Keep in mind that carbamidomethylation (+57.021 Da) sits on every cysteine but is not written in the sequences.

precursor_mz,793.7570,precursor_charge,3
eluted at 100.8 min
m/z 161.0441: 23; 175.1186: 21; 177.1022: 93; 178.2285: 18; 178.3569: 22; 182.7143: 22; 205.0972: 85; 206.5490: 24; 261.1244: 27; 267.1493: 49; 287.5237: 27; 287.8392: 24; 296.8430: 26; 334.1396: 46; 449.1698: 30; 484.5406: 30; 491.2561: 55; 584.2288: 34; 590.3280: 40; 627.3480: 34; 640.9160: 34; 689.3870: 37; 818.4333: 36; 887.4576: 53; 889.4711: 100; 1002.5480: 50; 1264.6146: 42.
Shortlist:
  LREDLPYFTELLAEVVSQTR	secure, 99%
Calculated monoisotopic mass: 2378.2482 Da | Mass error: +0.4 ppm | Matched intensity: 46% | Cleavages seen: 10 of 19 | Organism: Madurella mycetomatis | Neutral mass: 2378.249 Da | Order not shown by the fragments: L1-L5, P6-Y7, F8-E10, S17-T19
Fragment annotation: {"y1": 175.1186, "PY internal": 261.1244, "y4": 491.2561, "y5": 590.3280, "b5": 627.3480, "y6": 689.3870, "y7": 818.4333, "b7": 887.4576, "y8": 889.4711, "y9": 1002.5480, "b10": 1264.6146}

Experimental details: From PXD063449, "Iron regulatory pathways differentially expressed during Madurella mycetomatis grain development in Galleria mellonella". The sample was prepared from Madurella mycetomatis. Recorded for this sample: strain: MM55; material: mycelia; treatment: iron limitation; time: 7 days; medium: iron-deplete yeast nitrogen base with glucose and glutamine, pH 6.5; extract: SDS lysate, FASP tryptic digest. Proteins were subjected to digestion with trypsin. The instrument was Q Exactive, and the fragmentation method was HCD.